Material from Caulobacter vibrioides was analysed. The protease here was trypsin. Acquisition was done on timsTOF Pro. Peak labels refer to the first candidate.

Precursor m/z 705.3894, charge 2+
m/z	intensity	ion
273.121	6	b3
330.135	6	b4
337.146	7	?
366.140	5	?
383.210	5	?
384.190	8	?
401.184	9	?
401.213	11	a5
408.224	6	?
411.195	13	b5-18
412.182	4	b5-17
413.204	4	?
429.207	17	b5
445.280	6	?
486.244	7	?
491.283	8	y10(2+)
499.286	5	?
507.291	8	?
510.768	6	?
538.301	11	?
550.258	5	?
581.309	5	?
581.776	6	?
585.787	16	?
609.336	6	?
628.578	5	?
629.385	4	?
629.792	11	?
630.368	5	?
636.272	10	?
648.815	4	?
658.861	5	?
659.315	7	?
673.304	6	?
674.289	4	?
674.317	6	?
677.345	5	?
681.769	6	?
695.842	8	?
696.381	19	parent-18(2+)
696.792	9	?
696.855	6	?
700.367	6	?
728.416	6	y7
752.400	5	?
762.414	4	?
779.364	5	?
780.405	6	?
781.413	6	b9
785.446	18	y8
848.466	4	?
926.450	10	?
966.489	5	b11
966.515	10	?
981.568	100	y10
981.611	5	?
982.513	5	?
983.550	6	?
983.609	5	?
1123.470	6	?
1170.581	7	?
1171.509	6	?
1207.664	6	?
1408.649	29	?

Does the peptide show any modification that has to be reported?
No, none to report.

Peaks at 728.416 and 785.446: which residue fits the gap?
The peaks are 57.030 apart, matching glycine (G) with residue mass 57.021.

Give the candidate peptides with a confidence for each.
SGQGVPVGVGQPSLK [99%]